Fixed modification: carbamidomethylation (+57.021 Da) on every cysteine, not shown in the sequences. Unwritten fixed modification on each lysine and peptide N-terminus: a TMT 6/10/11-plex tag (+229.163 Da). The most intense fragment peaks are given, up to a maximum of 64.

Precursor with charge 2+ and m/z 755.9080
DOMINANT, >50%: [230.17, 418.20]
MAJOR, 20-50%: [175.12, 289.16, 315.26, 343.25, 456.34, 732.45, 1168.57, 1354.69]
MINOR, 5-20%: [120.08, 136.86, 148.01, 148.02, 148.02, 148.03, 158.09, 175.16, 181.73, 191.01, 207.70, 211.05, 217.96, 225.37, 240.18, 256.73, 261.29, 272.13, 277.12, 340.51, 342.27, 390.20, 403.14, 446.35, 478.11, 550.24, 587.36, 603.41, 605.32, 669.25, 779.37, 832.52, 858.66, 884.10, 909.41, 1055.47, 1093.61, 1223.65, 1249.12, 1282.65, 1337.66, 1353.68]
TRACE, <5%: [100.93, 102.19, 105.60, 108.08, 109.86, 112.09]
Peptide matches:
1. ILFEVFDENR (75%)
2. LLFEVFDENR (25%)
Measured neutral mass: 1509.801 Da
Peak annotations (top candidate): 175.12 y1, 289.16 y2, 418.20 y3, 779.37 y6, 1055.47 y8, 1168.57 y9, 343.25 b1, 456.34 b2, 603.41 b3, 732.45 b4, 1093.61 b7, 158.09 y1-NH3, 272.13 y2-NH3, 315.26 a1, 277.12 internal-FE, 390.20 internal-LFE, 112.09 imm. R-NH3, 120.08 imm. F, 230.17 whole tag

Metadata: Source species: Mus musculus. Ex vivo enhanced RNA interactome capture (eRIC) was used to define the RNA-bound proteomes of mouse brain, kidney and liver, comparing UV-crosslinked organ cryosections with non-crosslinked controls and with the total proteome input. Sample details: strain: C57BL/6J; genotype: wild type. Proteins were cut into peptides with trypsin. Instrument = Orbitrap Fusion Lumos.